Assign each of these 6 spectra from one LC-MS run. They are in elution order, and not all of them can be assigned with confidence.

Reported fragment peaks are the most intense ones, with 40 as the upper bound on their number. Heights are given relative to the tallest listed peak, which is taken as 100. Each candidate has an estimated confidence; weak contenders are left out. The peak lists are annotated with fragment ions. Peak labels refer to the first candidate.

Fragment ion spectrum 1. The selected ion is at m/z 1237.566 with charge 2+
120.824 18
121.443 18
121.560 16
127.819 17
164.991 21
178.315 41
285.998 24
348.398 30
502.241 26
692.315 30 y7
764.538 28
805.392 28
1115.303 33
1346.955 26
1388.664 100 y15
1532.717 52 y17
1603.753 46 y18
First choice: VDDEAGNVAAGSPGETAGALSDSQAGK
Confidence: 0.60
Close rivals: none close

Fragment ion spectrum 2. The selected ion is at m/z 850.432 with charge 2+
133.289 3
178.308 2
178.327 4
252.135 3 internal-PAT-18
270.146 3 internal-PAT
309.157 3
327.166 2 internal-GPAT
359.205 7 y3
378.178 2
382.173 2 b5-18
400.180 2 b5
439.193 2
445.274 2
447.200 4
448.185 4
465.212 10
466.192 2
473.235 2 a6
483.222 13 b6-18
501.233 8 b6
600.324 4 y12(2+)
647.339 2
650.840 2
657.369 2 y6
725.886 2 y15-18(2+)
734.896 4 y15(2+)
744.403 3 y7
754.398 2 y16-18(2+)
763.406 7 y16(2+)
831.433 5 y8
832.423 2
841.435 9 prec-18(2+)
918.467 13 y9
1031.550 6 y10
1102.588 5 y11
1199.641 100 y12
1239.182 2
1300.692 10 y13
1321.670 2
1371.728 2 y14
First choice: SSGPATPALSSSANLPSR
Confidence: 0.99
Close rivals: none close
PTMs: none
Protein's organism: Rhodotorula toruloides

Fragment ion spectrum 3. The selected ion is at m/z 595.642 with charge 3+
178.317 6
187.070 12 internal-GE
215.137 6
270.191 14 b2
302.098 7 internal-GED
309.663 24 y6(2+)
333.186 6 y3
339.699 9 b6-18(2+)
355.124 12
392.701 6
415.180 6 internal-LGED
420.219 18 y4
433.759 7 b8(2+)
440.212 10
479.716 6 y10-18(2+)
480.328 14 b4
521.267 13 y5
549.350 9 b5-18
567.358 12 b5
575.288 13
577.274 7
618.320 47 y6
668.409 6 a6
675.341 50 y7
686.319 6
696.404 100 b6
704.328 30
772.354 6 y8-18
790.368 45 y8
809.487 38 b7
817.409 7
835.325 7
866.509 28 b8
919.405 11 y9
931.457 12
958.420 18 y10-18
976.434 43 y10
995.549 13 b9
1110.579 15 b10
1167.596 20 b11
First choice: RIPLSELGEDGPTSTGR
Confidence: 0.99
Close rivals: none close
PTMs: none
Protein's organism: Rhodotorula toruloides

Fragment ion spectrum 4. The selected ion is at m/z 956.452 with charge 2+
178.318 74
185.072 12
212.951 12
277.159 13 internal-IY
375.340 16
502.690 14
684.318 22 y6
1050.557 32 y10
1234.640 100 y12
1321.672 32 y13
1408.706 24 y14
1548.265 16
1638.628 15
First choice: IDSGMSSPSPGVIYTDTGK
Confidence: 0.90
Close rivals: none close
PTMs: none

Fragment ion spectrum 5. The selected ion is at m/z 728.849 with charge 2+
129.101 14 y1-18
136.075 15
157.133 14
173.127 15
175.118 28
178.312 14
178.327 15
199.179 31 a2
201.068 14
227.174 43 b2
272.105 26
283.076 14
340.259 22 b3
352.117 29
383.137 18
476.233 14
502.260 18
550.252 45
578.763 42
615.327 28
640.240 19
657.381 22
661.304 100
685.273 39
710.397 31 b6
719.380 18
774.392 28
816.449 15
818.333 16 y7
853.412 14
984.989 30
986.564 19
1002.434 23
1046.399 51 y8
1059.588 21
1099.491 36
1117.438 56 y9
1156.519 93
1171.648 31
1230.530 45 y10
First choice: LLLAC[Nethylmaleimide]ANC[Nethylmaleimide]GSNK
Confidence: 0.90
Close rivals: none close
PTMs: N-ethylmaleimide on C5 and N-ethylmaleimide on C8

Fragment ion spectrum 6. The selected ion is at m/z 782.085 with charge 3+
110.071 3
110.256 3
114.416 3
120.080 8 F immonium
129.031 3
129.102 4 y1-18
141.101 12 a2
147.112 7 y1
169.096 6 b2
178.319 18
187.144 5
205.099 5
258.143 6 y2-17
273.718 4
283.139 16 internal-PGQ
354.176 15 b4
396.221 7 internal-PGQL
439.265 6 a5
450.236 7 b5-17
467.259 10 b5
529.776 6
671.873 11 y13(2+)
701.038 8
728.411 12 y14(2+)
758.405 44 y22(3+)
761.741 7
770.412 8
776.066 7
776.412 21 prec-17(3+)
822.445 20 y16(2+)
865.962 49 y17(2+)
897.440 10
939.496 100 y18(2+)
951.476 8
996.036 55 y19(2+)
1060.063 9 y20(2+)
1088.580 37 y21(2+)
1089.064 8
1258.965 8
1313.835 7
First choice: APGQLFSGMLGVLRPSSAATQQK
Confidence: 0.90
Close rivals: none close
PTMs: none

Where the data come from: The study's record names Yarrowia lipolytica and Rhodotorula toruloides. Conditions of this sample: strain: IFO0880; material: cells; method: label-free data-dependent acquisition, Orbitrap Fusion Lumos. The proteins had been digested by trypsin. The data were collected using HCD fragmentation.